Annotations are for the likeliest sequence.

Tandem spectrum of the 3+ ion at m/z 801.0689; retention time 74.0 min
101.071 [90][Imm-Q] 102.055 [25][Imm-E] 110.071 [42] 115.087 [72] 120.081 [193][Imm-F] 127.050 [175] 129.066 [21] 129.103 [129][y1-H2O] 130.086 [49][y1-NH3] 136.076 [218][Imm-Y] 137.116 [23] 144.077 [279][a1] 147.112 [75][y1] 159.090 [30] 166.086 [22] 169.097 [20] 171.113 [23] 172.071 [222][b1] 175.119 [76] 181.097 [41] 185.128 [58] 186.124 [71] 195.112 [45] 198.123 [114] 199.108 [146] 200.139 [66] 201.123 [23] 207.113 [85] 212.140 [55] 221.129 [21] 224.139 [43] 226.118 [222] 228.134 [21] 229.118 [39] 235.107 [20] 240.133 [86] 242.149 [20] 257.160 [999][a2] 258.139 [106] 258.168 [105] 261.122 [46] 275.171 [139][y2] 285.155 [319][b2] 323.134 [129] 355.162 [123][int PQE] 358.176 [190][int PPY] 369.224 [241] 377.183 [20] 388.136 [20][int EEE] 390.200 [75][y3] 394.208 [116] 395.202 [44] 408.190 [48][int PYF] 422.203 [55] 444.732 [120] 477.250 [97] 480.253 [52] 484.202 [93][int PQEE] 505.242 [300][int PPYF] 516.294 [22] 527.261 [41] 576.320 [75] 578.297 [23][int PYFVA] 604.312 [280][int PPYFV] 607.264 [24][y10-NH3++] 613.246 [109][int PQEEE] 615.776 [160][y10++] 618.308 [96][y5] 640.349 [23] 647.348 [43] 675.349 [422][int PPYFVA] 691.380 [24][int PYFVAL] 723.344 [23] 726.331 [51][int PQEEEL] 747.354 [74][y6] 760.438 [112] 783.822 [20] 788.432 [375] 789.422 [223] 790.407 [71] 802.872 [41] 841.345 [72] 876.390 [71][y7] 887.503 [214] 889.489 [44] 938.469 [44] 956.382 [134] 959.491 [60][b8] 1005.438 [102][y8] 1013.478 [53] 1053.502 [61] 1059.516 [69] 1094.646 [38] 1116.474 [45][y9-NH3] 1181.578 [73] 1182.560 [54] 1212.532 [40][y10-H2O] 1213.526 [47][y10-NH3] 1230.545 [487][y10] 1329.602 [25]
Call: [Carbamidomethyl]-NIPPYFVALVPQEEELDDQK (0.90)
Modifications: carbamidomethylation on the N-terminus; Elemental formula: C109H165N25O36; Mass error: -0.0 ppm; Protein's organism: Homo sapiens; Observed mass: 2400.185 Da; Order not shown by the fragments: P3-A8, L9-V10, P11-Q12, L16-D17

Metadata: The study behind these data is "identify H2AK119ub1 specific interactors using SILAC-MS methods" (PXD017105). This sample is of Homo sapiens origin. Recorded for this sample: strain: HEK293T; material: nuclear extract pull-down; extract: mononucleosome pull-down, in-gel digest; bait: H2AK119ub1 mononucleosome and unmodified H2A mononucleosome mixed. Peptides were produced with trypsin as the protease. For these measurements the instrument was Q Exactive and fragmentation was done by HCD.